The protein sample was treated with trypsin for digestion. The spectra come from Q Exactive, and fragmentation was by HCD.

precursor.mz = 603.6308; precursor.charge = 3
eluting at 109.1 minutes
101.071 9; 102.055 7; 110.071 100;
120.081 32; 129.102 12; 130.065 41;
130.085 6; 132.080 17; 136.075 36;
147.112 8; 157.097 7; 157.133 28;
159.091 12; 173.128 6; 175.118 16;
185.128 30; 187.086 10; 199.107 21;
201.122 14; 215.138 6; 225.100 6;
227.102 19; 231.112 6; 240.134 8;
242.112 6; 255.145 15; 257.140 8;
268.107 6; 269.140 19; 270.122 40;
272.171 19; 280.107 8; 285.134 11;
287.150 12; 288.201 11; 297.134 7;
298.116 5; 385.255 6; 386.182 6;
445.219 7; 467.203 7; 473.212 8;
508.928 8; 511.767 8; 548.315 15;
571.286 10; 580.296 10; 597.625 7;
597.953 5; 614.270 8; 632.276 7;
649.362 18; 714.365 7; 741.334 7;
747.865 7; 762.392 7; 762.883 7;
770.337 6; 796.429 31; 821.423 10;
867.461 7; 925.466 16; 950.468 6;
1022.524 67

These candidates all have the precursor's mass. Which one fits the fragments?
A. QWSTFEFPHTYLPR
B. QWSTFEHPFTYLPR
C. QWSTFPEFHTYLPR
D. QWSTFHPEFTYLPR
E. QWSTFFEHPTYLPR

Choose D, QWSTFHPEFTYLPR. Matched b and y fragment ions: 7 for A, 8 for B, 7 for C, 11 for D and 7 for E.

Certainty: very high, 99%
Identified fragments: 110.071 (imm(H)), 1022.524 (y8+), 136.075 (imm(Y)), 120.081 (imm(F)), 796.429 (y6+), 199.107 (int. PE-CO), 272.171 (y2+), 227.102 (int. PE), 649.362 (y5+), 175.118 (y1+), 925.466 (y7+), 548.315 (y4+), 255.145 (y2-NH3+), 287.150 (a2+), 159.091 (imm(W)), 285.134 (int. FH), 571.286 (y9-H2O++), 580.296 (y9++), 101.071 (a1+), 511.767 (y8++), 473.212 (int. STFH), 257.140 (int. FH-CO), 297.134 (b2-H2O+), 597.625 (precursor-H2O+++), 102.055 (imm(E)), 632.276 (b5-H2O+), 747.865 (y12++), 386.182 (int. TFH), 385.255 (y3+), 298.116 (b2-NH3+), 597.953 (precursor-NH3+++)